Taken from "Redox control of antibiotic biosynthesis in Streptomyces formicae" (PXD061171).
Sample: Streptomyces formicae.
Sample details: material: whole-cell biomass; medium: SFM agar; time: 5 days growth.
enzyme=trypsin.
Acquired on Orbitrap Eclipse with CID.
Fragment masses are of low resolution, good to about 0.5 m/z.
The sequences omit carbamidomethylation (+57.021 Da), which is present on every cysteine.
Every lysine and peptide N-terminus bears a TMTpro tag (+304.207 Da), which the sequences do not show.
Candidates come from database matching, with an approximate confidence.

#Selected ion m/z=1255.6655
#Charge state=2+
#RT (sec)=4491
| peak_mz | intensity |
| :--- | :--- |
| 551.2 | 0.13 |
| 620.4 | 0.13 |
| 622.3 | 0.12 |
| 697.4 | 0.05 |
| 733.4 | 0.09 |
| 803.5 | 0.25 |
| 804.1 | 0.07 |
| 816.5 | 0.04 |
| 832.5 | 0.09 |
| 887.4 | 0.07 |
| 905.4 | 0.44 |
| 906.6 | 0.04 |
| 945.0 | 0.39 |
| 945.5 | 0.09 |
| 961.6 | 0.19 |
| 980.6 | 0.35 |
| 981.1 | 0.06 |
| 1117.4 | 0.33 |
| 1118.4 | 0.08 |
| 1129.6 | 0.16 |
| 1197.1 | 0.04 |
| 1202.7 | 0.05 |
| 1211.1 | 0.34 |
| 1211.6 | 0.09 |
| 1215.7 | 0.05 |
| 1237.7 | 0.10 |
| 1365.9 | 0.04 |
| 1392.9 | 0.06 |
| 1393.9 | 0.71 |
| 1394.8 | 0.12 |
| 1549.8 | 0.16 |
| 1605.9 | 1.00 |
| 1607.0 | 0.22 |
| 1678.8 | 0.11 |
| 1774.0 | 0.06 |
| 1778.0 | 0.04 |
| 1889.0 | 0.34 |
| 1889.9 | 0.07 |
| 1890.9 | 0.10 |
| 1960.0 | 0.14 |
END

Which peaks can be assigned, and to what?
y5 at 551.2, y6 at 622.3, y9 at 905.4, y11 at 1117.4, y12 at 1549.8, y13 at 1678.8, y14 at 1778.0, y15 at 1890.9, b3 at 620.4, b4 at 733.4, b5 at 832.5, b6 at 961.6, b7 at 1393.9, b9 at 1605.9, b9^2 at 803.5, b11 at 1774.0, b12 at 1889.0, b12^2 at 945.0, b13 at 1960.0, b13^2 at 980.6, b16^2 at 1129.6, b17^2 at 1211.1, y9-18 at 887.4, a7 at 1365.9, y9 iso1 at 906.6, y11 iso1 at 1118.4, b7 iso1 at 1394.8, b9 iso1 at 1607.0, b12 iso1 at 1889.9

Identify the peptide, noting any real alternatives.
#1 VTDLVEKPDPADAPSNYA (99%)

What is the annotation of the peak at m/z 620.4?
The identity of the m/z 620.4 peak is b3: the first 3 residues (VTD), charge 1+.

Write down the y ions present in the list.
y5, y6, y9, y11, y12, y13, y14 and y15.

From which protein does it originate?
UTP--glucose-1-phosphate uridylyltransferase (KY5_3383c, A0A291Q9L7), residues 194 to 211.

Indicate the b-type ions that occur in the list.
b3, b4, b5, b6, b7, b9, b11, b12, b13, b16 and b17.